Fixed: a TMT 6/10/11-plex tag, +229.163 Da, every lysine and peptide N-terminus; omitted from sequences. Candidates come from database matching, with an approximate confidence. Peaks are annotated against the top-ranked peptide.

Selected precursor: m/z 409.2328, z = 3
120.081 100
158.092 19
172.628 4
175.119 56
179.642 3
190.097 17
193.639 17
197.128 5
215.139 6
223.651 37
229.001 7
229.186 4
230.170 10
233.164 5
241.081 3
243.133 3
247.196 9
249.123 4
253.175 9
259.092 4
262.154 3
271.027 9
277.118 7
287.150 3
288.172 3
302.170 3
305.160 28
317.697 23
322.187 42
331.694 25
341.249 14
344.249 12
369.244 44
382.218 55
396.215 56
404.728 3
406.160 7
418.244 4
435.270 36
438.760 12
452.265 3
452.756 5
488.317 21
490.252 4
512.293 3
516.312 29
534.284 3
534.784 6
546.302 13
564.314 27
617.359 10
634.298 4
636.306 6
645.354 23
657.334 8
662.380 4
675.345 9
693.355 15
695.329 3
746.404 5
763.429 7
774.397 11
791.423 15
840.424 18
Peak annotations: 175.119: y(1), 322.187: y(2), 435.270: y(3), 564.314: y(4), 693.355: y(5), 840.424: y(6), 193.639: b(1)++, 662.380: b(3), 331.694: b(3)++, 791.423: b(4), 396.215: b(4)++, 452.756: b(5)++, 158.092: y(1)-NH3, 305.160: y(2)-NH3, 418.244: y(3)-NH3, 546.302: y(4)-H2O, 675.345: y(5)-H2O, 516.312: b(2)-NH3, 645.354: b(3)-NH3, 774.397: b(4)-NH3, 763.429: a(4), 215.139: internal EI-CO, 241.081: internal EE-H2O, 243.133: internal EI, 249.123: internal FE-CO, 259.092: internal EE, 277.118: internal FE, 406.160: internal FEE, 120.081: imm(F), 230.170: whole tag
Candidates, best first:
#1 RFEEIFR (99%)
Elemental formula: C54[13C]4H89N14[15N]O14
Theoretical neutral mass: 1224.6818 Da
Mass error: -4.3 ppm
Explained intensity: 62%
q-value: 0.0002
Observed mass: 1224.677 Da

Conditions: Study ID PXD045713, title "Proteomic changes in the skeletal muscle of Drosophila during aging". Taxonomy: Drosophila melanogaster. Experimental condition: run type: fraction series; strain: w1118; material: thorax (skeletal muscle), male; mixed conditions: age 1 week and 8 weeks; fraction: 1. The protein sample was treated with trypsin for digestion. Which instrument and fragmentation? Orbitrap Fusion and HCD.